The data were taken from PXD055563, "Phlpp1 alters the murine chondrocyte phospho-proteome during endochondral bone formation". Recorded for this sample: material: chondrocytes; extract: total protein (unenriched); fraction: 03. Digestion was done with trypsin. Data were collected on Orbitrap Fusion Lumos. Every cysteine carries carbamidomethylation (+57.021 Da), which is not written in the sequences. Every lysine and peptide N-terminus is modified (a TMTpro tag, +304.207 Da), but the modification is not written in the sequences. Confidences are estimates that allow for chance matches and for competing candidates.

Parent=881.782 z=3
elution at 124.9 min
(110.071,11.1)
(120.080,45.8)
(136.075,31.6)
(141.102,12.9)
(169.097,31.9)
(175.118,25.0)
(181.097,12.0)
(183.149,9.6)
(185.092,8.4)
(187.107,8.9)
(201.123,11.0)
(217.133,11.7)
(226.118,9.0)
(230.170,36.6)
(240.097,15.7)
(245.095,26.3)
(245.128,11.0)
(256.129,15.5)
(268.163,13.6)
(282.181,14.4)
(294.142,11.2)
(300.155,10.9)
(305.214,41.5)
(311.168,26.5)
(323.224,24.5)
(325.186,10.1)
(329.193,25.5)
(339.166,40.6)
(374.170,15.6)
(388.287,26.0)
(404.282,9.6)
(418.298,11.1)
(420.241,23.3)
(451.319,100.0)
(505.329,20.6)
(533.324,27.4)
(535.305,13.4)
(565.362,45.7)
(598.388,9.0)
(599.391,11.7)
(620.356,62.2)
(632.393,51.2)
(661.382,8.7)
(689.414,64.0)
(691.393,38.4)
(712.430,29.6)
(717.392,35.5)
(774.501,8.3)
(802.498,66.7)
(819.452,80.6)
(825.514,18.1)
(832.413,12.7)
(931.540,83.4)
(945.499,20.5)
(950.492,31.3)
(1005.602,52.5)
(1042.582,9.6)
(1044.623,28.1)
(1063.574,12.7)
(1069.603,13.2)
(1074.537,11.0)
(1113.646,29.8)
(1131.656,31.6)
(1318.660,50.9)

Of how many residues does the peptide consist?
21 residues in total.

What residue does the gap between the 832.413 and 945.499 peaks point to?
The residue matching the gap of 113.086 is leucine or isoleucine (L/I), residue mass 113.084.

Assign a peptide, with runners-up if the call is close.
* SLDAQMLFDPFELDTSVTPGR (very strong, 99%)

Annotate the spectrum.
y1 175.12, y3 329.19, y7 717.39, y8 832.41, y9 945.50, y10 1074.54, y12 1318.66, b2 505.33, b3 620.36, b4 691.39, b5 819.45, b6 950.49, b7 1063.57, int TPG 256.13, int LDA 300.16, int PFE 374.17, immonium F 120.08, tag ion 305.21

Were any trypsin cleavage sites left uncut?
None present.

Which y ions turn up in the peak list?
y1, y3, y7, y8, y9, y10 and y12.

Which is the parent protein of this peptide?
Periodic tryptophan protein 2 homolog (Pwp2, Q8BU03), residues 729 to 749.

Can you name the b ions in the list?
b2, b3, b4, b5, b6 and b7.